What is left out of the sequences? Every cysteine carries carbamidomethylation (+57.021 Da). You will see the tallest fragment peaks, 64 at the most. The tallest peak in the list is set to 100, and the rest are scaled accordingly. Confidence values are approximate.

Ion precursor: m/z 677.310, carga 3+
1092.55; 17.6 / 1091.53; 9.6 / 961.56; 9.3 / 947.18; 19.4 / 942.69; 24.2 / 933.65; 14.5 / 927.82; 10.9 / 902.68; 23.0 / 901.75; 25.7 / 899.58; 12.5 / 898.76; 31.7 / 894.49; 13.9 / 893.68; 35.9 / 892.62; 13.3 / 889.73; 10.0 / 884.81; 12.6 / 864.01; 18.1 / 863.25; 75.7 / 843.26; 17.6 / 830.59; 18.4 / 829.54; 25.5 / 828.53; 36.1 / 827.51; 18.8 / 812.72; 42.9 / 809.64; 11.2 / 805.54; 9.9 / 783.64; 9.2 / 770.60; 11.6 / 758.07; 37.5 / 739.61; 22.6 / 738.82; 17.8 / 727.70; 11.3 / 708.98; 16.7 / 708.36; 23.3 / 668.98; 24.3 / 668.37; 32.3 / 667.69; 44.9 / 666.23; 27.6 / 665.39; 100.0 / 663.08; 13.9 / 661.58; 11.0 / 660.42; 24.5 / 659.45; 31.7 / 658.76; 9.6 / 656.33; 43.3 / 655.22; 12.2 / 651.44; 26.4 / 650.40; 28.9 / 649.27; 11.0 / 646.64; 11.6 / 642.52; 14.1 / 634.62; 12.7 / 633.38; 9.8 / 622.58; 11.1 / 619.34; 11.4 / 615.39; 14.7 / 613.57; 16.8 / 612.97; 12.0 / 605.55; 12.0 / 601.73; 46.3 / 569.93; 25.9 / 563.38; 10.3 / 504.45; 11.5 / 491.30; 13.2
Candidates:
* DETGIVNYMIM(+15.99)QQGEASK | fairly confident
* DETGIVNYM(+15.99)IMQQGEASK | doubtful
Too few site-determining ions to place the modification firmly.
Mods: oxidation on M11; Elemental formula: C84H136N22O32S2; Theoretical neutral mass: 2028.9132 Da; Explained intensity: 24%; Bonds covered: 10 of 17; Observed mass: 2028.908 Da
Interpreted peaks (best match): 491.30 y5, 504.45 y9++, 569.93 y10++, 615.39 b6, 619.34 y6, 642.52 b11++ or y11-H2O++, 708.36 y12++, 758.07 y13++, 770.60 b13++, 863.25 b15++, 893.68 y16++, 898.76 b16++, 942.69 b17++

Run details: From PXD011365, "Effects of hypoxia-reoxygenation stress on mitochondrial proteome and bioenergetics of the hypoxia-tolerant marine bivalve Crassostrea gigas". The sample derives from Magallana gigas. Digestion of the proteins employed trypsin. Fragment masses are of low resolution, good to about 0.5 m/z.